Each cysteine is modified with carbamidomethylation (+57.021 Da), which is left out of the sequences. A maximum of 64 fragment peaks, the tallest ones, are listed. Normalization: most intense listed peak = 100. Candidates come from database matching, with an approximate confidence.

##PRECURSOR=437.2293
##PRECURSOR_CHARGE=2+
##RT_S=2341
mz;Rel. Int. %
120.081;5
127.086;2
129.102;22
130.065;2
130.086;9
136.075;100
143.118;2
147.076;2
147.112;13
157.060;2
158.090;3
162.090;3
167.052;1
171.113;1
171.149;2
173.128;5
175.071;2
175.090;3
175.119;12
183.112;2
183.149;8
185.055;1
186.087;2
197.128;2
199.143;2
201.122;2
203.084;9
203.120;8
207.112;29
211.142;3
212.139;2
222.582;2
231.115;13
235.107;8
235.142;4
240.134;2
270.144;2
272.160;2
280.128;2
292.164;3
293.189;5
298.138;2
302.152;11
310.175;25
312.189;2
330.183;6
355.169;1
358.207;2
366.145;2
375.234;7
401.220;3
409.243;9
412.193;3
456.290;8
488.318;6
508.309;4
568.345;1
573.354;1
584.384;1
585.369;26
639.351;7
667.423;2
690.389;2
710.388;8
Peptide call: YAMVVYK (very strong, 99%)
PTMs: none | Share of listed intensity explained: 66% | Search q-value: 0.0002 | Species: Mus musculus | Neutral mass: 872.444 Da | Stretches of unproven order: none
Peak labels: {"129.102": "y1-H2O", "130.086": "y1-NH3", "136.075": "Y immonium", "147.112": "y1", "171.149": "int. VV-CO", "175.090": "int. AM-CO", "199.143": "int. VV", "203.084": "int. AM", "203.120": "int. MV-CO", "207.112": "a2", "231.115": "int. MV", "235.107": "b2", "292.164": "y2-H2O", "302.152": "int. AMV", "310.175": "y2", "330.183": "int. MVV", "366.145": "b3", "401.220": "int. AMVV", "409.243": "y3", "508.309": "y4", "639.351": "y5", "710.388": "y6"}

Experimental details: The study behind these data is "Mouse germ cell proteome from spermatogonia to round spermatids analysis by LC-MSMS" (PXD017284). Sample species: Mus musculus. The sample: material: male germ cells; fraction: fraction 4. Proteolysis was carried out with trypsin. Instrument used: Q Exactive HF. Fragmentation used: HCD.